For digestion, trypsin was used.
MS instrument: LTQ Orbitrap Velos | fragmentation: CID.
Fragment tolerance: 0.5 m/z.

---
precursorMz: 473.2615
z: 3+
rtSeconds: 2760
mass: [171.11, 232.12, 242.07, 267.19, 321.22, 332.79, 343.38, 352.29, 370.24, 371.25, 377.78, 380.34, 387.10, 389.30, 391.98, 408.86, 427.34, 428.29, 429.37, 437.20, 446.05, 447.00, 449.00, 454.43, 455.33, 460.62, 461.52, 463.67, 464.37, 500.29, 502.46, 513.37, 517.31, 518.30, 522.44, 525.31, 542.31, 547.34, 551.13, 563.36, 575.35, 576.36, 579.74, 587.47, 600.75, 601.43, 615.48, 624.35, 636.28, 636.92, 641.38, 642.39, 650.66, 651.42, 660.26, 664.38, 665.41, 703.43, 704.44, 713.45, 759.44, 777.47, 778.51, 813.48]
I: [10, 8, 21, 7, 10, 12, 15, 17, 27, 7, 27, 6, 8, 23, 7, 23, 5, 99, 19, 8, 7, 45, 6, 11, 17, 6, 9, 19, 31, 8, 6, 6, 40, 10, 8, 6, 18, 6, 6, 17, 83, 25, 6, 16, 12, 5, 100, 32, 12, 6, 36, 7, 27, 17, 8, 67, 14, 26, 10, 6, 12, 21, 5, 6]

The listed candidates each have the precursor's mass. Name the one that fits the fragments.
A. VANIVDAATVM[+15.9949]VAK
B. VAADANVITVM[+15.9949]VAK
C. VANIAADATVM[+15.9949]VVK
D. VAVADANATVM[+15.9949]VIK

Choose B, VAADANVITVM[+15.9949]VAK. Ion matches (b and y): 8 for A, 13 for B, 3 for C and 8 for D.

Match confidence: very strong
Annotated peaks: 171.11 b2; 242.07 b3; 321.22 b7^2; 332.79 y6^2; 377.78 b8^2; 389.30 y7^2; 428.29 b5 or b9^2; 464.37 y4; 525.31 b6-NH3; 542.31 b6; 563.36 y5; 615.48 y12-H2O^2; 624.35 y12^2; 641.38 b7; 642.39 b7 13C; 664.38 y6; 665.41 y6 13C; 759.44 y7-H2O; 777.47 y7; 778.51 y7 13C